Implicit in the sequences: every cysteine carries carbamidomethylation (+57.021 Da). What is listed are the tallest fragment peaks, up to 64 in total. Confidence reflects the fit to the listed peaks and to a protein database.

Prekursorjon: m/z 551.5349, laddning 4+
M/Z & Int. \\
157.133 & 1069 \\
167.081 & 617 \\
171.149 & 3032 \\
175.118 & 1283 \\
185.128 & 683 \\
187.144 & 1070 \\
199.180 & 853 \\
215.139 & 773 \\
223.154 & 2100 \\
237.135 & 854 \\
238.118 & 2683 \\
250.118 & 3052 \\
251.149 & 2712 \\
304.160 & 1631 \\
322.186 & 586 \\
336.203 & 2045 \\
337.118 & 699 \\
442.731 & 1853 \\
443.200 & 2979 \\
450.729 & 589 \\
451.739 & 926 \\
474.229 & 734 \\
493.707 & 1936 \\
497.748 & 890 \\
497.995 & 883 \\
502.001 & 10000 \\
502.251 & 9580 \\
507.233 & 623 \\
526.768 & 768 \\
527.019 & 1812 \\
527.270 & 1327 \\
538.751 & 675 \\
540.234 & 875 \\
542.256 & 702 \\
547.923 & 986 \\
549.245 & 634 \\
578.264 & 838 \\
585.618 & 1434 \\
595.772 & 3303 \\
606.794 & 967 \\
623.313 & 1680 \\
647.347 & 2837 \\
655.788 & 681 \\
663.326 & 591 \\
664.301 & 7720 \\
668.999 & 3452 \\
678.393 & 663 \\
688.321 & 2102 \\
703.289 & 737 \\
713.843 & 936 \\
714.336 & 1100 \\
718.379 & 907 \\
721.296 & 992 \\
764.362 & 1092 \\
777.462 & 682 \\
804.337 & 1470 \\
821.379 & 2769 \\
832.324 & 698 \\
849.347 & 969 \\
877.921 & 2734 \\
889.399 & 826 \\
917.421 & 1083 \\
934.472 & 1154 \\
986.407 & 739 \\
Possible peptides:
1. VVHLLNTVHNETQREEER [0.99]
Elemental formula: C92H151N31O32
Theoretical neutral mass: 2202.1141 Da
Explained intensity: 58%
Bonds covered: 13 of 17
Protein's organism: Nezara viridula
Observed mass: 2202.110 Da
What each peak is:
* 502.00 = y16++++
* 502.25 = y16++++ isotope
* 664.30 = y10++
* 669.00 = y16+++
* 595.77 = y9++
* 171.15 = a2
* 443.20 = y10+++
* 821.38 = y13++
* 877.92 = y14++
* 336.20 = b3
* 527.02 = y17++++ isotope
* 623.31 = y15+++
* 304.16 = y2
* 585.62 = y14+++
* 527.27 = y17++++ 2nd isotope
* 175.12 = y1
* 934.47 = y15++
* 764.36 = y12++
* 547.92 = y13+++
* 526.77 = y17++++
* 474.23 = y7++
* 777.46 = b7
* 655.79 = y10-NH3++
* 538.75 = y8++

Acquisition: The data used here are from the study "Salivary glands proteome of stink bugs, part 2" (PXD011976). The origin of the sample is Nezara viridula. Sample details: material: salivary glands; sex and stage: mature female; extract: soluble protein extract, trypsin digest. Proteolysis was carried out with trypsin. MS instrument: Q Exactive Plus.